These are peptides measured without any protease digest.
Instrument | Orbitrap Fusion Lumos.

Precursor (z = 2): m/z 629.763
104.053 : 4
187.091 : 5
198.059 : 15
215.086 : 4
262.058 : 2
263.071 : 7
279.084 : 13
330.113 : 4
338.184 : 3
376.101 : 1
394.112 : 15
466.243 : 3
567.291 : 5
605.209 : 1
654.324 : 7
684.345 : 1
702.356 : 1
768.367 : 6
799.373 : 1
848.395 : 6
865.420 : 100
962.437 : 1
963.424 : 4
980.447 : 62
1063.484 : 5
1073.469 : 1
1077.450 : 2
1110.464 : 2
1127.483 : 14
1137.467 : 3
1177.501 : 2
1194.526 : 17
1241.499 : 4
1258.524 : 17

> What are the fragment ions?
ion	m/z
y2	338.184
y3	466.243
y4	567.291
y5	654.324
y6	768.367
y7	865.420
y8	980.447
y9	1127.483
b2	279.084
b3	394.112
b5	605.209
b9	1077.450
y7-NH3	848.395
y8-H2O	962.437
y8-NH3	963.424
y9-CH4SO	1063.484
y9-NH3	1110.464
b2-CH4SO	215.086
b3-CH4SO	330.113
b3-H2O	376.101
precursor	1258.524
int(M(+15.99)D)	263.071
int(PNSTQR)	684.345
Imm-M	104.053

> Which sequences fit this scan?
MM(+15.99)DPNSTQRY
Certainty: almost certain

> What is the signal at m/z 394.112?
That's b3 at m/z 394.112, in other words the first 3 residues (MMD), charge 1+.

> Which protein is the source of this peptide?
Exportin-5 (XPO5, Q9HAV4), residues 20 to 29.